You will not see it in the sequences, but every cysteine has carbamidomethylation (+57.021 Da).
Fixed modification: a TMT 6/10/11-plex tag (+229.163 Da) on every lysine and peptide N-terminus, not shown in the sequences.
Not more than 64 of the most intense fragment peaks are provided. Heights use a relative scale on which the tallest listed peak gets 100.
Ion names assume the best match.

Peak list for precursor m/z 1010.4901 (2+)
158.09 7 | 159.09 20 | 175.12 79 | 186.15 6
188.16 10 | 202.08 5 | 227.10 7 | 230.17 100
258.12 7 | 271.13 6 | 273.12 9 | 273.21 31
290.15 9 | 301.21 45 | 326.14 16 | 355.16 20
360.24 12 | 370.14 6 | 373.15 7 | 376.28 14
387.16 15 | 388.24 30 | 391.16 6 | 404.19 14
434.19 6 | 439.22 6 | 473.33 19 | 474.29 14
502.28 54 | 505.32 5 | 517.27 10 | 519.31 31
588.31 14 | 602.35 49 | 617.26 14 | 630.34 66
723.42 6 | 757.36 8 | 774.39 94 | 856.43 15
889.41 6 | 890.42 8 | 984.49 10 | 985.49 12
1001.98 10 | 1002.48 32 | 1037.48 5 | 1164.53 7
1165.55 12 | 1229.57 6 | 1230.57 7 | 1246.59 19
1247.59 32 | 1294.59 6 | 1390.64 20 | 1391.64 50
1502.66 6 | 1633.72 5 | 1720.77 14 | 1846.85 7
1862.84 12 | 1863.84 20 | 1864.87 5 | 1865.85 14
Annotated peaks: y1-NH3 158.09, W immonium 159.09, y1 175.12, internal SN 202.08, internal PE 227.10, intact tag 230.17, internal WA 258.12, y2-NH3 273.12, a1 273.21, y2 290.15, b1 301.21, internal QPE 355.16, a2 360.24, internal DWA 373.15, y3-NH3 387.16, b2 388.24, internal QFD 391.16, y3 404.19, a3 474.29, b3 502.28, y4 517.27, y5 588.31, a4 602.35, internal PEQFD 617.26, b4 630.34, y6-NH3 757.36, y6 774.39, b6 856.43, y7 889.41, b7 984.49, p-NH3 2+ 1001.98, y9 1164.53, b9-NH3 1229.57, b9-NH3 isotope 1230.57, b9 1246.59, y11 1390.64
Sequence: ASNQPEQFDWAINDR
Confidence: 99%
Other candidates: none in contention
Chemical formula: C85[13C]4H131N24[15N]O29 | Monoisotopic mass: 2018.9649 Da | Mass error: +0.4 ppm | Share of listed intensity explained: 69% | Cleavages seen: 13 of 14 | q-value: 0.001 | Measured neutral mass: 2018.966 Da | Termini: one end was not made by the enzyme | Residues the ladder does not order: P5-E6

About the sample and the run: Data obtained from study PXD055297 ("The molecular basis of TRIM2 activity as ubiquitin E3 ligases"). The study covers Homo sapiens and Mus musculus. Experimental condition: method: TMT isobaric labelling, high pH reversed-phase fractionation, nanoLC-MS/MS DDA; fraction: fraction 7. The proteins had been digested by trypsin. Fragmentation: HCD.